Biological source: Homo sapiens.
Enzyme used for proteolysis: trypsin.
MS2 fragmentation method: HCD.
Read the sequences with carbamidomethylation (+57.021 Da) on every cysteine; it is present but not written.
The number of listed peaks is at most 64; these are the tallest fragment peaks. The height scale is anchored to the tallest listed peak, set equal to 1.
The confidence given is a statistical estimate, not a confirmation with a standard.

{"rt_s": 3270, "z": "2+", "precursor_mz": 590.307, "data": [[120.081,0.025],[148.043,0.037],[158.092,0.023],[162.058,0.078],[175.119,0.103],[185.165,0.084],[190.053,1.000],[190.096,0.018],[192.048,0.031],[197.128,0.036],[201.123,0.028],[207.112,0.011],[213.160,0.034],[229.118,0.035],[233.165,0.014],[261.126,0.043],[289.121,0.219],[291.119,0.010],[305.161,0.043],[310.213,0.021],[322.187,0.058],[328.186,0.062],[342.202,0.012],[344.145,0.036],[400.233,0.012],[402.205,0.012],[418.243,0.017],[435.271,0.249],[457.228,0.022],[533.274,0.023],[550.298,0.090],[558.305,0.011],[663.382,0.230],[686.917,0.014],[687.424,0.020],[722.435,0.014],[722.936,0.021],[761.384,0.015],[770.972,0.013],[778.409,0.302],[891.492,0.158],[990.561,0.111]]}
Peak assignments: 120.08 = immonium F; 158.09 = y1-NH3; 162.06 = a1; 175.12 = y1; 185.17 = VL-CO internal; 190.05 = b1; 201.12 = LD-CO internal; 213.16 = VL internal; 229.12 = LD internal; 261.13 = a2; 289.12 = b2; 305.16 = y2-NH3; 322.19 = y2; 328.19 = VLD internal; 342.20 = LDL internal; 344.15 = DLD internal; 402.21 = b3; 418.24 = y3-NH3; 435.27 = y3; 457.23 = LDLD internal; 533.27 = y4-NH3; 550.30 = y4; 558.31 = parent-CH4SO^2; 663.38 = y5; 761.38 = y6-NH3; 778.41 = y6; 891.49 = y7; 990.56 = y8
First choice: [Acetyl]-M[Oxidation]VLDLDLFR
Posterior probability: 0.99
Not ruled out: n/a
PTMs: acetylation on the N-terminus and oxidation on M1 | Chemical formula: C53H86N12O16S | Intensity explained: 92% | Bonds covered: 8 of 8 | Source protein: Serine--tRNA ligase, cytoplasmic (SARS1, P49591) | Position in protein: 1-9 | Species: Homo sapiens | Observed mass: 1178.599 Da | Residues the ladder does not order: none